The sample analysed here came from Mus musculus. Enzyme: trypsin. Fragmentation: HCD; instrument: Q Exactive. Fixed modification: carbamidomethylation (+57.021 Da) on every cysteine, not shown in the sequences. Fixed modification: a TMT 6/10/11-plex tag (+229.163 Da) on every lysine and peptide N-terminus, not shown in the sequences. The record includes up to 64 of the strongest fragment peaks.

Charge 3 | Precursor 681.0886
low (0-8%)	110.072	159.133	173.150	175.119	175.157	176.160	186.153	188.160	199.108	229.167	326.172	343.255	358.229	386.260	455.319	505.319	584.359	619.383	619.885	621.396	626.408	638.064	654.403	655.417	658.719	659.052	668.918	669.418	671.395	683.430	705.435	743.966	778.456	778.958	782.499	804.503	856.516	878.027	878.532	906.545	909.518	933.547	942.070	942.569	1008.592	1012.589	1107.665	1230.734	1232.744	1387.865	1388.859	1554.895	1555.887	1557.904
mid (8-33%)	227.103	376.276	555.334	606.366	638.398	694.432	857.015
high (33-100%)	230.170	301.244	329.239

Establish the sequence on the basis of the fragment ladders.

Neutral mass 2040.244 Da (precursor m/z 681.0886, 3+).

y series read C-terminus first; origin at water plus a proton (19.018):
y1 376.276: +357.258 = K(+229.16)
y2 505.319: +129.043 = E
y3 606.366: +101.047 = T
y4 705.435: +99.069 = V
y5 804.503: +99.068 = V
y6 933.547: +129.044 = E
y8 1387.865: +454.318 = a gap that could be K(+229.16) + P
Taking the last y ion from MH+ leaves 653.39 = an unresolved gap

The b ions, taken from the N-terminus, build up from a proton (1.007):
b1 329.239: +328.232 = V with the terminal +229.16
b3 555.334: +226.095 = a gap that could be E + P
b4 654.403: +99.069 = V

So far the sequence reads V[226.095]V[454.318]EVVTEK, with masses in place of the unread parts.

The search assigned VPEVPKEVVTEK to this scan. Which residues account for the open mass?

226.095: PE, 226.095 by calculation
454.318: PK[TMT6plex], 454.311 by calculation
Its calculated mass is 2040.244 Da, and the precursor gives 2040.244.

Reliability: firm, 99%
Labelled peaks: {"199.108": "internal PE-CO", "227.103": "internal PE", "230.170": "cleaved tag", "301.244": "a1", "326.172": "internal PEV", "329.239": "b1", "376.276": "y1", "455.319": "internal PK", "505.319": "y2", "555.334": "b3", "584.359": "internal PKE", "606.366": "y3", "619.383": "b7 2+", "619.885": "b7 2+ isotope", "626.408": "a4", "654.403": "b4", "668.918": "b8 2+", "669.418": "b8 2+ isotope", "683.430": "internal EVPK", "694.432": "y8 2+", "705.435": "y4", "743.966": "y9 2+", "782.499": "internal PKEVV", "804.503": "y5", "857.015": "y11 2+", "933.547": "y6", "1387.865": "y8", "1388.859": "y8 isotope"}